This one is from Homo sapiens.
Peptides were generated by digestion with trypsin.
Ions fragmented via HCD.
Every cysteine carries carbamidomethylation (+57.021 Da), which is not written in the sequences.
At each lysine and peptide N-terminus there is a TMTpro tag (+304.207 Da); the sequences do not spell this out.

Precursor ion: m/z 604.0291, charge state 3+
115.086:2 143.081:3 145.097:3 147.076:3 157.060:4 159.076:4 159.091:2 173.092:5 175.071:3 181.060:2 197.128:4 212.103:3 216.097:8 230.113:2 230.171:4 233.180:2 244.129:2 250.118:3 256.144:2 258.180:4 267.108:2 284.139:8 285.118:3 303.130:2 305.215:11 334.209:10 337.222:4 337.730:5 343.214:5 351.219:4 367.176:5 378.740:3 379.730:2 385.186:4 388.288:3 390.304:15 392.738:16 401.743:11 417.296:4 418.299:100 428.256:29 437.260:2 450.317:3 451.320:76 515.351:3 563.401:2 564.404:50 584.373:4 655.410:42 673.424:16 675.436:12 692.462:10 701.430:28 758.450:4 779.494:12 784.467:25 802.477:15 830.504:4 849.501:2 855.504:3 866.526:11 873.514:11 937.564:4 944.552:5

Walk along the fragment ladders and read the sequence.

Given a precursor m/z of 604.0291 and a charge of 3+, the neutral mass equals 1809.065 Da.

The y series is read from the C-terminus and starts from water plus a proton (19.018):
y1 451.320: +432.302 = K(+304.21)
y2 564.404: +113.084 = L/I
y3 692.462: +128.058 = Q
y4 779.494: +87.032 = S
y5 866.526: +87.032 = S
y6 937.564: +71.038 = A
Step from the last y ion to MH+: 872.51 = a gap, left open

b series read N-terminus first; origin at a proton (1.007):
b1 418.299: +417.292 = L/I with the terminal +304.21
b2 515.351: +97.052 = P
b3 701.430: +186.079 = W
b4 802.477: +101.047 = T
b5 873.514: +71.037 = A
b6 944.552: +71.038 = A

Matched peptide: IPWTAASSQLK. Calculated mass: 1809.065 Da. Caveat: nothing in these steps tells L from I.

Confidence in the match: near certain
Ion assignments:
y1	451.32
y2	564.40
y3	692.46
y4	779.49
y5	866.53
y6	937.56
b1	418.30
b2	515.35
b3	701.43
b4	802.48
b5	873.51
b6	944.55
y3-NH3	675.44
y5-NH3	849.50
b4-H2O	784.47
b5-H2O	855.50
a1	390.30
int AA-CO	115.09
int AA	143.08
int TA-CO	145.10
int SS-CO	147.08
int SS-H2O	157.06
int AS	159.08
int TA	173.09
int SS	175.07
int AAS-H2O	212.10
int SQ	216.10
int AAS	230.11
int TAA	244.13
int PW-CO	256.14
int PW	284.14
int SSQ-H2O	285.12
int SSQ	303.13
int PWT-H2O	367.18
int PWT	385.19
imm W	159.09
tag ion	305.22